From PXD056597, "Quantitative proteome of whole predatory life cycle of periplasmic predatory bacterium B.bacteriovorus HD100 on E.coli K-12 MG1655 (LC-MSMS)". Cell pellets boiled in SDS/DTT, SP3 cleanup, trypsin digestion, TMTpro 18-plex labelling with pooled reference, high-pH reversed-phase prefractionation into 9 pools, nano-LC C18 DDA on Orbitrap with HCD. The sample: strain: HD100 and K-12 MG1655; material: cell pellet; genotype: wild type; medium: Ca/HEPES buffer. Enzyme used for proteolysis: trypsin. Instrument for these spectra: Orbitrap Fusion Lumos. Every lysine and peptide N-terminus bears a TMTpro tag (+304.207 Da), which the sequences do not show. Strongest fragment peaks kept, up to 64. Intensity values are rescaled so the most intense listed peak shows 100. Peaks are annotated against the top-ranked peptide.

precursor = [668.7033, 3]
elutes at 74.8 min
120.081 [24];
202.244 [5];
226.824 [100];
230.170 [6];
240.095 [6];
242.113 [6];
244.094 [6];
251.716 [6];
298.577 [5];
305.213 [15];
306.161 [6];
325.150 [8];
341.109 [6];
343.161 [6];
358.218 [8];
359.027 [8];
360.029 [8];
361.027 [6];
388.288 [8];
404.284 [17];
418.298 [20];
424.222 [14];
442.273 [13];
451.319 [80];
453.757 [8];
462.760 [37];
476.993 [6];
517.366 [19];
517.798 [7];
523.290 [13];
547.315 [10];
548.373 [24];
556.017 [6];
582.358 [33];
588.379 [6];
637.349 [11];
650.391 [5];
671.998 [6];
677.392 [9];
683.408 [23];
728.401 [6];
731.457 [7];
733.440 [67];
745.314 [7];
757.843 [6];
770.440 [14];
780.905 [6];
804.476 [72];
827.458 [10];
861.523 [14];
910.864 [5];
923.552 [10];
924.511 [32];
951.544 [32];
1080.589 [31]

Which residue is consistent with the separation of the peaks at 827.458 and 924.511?
The step is 97.053; proline (P) has residue mass 97.053 and matches it.

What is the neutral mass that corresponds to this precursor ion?
2003.088 Da, obtained as 3 × (m/z − 1.00728).

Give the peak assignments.
451.319 -> y_1 | 582.358 -> y_2 | 683.408 -> y_3 | 770.440 -> y_4 | 827.458 -> y_5 | 924.511 -> y_6 | 462.760 -> y_6^2 | 418.298 -> b_1 | 517.366 -> b_2 | 733.440 -> b_4 | 804.476 -> b_5 | 951.544 -> b_6 | 1080.589 -> b_7 | 453.757 -> y_6-H2O^2 | 923.552 -> a_6 | 242.113 -> PGS internal | 343.161 -> PGST internal | 120.081 -> Imm-F | 305.213 -> whole tag

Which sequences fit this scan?
1. IVTDAFEPGSTMK - 99%